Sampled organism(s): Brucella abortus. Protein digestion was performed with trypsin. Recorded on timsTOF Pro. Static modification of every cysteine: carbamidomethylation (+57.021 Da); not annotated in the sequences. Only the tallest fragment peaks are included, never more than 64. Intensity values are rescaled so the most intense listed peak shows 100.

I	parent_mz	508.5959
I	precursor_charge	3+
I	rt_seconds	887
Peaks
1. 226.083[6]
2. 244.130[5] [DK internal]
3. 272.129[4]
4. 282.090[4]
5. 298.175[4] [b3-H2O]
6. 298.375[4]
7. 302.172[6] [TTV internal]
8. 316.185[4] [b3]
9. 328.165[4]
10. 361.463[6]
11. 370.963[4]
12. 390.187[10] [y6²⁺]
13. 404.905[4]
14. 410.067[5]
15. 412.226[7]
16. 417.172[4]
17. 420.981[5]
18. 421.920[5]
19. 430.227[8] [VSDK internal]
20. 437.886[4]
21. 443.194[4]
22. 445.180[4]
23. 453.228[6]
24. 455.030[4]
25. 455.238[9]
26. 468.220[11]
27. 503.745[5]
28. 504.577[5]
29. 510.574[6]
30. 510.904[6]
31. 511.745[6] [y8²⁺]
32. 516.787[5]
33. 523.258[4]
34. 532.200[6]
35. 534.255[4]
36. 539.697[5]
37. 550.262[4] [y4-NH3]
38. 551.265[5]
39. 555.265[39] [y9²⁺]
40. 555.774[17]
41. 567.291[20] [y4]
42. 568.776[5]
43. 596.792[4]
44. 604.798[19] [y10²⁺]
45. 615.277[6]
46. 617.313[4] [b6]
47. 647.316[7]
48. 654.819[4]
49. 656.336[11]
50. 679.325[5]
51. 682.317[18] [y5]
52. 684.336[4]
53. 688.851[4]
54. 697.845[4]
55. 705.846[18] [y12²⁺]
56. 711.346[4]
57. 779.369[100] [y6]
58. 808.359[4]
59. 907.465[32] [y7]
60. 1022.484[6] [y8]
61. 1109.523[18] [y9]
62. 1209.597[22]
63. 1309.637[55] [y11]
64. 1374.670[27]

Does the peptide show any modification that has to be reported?
No reportable modification.

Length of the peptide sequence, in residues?
Residues: 13.

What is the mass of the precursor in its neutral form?
The value is 1522.766 Da, the product of (m/z − 1.00728) and 3.

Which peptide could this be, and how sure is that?
LTTVSDKPDQTYR
How sure: 0.99

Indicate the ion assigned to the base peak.
The signal at m/z 779.369 corresponds to y6, namely the last 6 residues (PDQTYR), charge 1+.